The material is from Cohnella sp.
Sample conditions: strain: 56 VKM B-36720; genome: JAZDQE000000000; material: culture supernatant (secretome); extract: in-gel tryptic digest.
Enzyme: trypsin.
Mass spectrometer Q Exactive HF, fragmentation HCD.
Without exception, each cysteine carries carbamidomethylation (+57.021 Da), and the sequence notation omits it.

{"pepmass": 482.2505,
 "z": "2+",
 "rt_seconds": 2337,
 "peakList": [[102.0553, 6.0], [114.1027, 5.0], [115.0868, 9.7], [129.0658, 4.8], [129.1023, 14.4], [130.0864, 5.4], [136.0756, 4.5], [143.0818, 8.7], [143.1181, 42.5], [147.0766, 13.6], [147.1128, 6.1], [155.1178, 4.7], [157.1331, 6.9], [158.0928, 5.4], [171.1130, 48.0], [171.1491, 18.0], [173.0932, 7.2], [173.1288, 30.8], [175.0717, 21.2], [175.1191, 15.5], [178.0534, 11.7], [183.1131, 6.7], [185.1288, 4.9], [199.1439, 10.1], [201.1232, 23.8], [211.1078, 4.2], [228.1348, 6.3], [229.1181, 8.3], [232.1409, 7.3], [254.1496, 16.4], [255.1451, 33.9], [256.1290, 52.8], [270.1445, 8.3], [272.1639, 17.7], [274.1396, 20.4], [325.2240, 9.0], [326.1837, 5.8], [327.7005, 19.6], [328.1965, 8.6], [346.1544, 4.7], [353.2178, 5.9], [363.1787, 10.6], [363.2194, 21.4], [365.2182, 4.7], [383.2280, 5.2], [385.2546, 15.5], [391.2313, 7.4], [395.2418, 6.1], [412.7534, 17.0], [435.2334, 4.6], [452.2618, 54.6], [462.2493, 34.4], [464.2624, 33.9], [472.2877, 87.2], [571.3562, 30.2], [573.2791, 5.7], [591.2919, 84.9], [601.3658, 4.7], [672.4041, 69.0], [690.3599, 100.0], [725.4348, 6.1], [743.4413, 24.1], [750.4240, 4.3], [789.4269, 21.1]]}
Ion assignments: immonium E 102.06, a2 147.08, y1-NH3 158.09, b2 175.07, y1 175.12, y2 232.14, b3-H2O 256.13, b3 274.14, y3-NH3 346.15, y3 363.18, y4 462.25, y5-H2O 573.28, y5 591.29, y6 690.36, y7 789.43
Best hit: SSVVEVMGR
Certainty: 0.99
Molecular formula: C39H70N12O14S; Theoretical neutral mass: 962.4855 Da; Precursor error: +1.0 ppm; Observed mass: 962.486 Da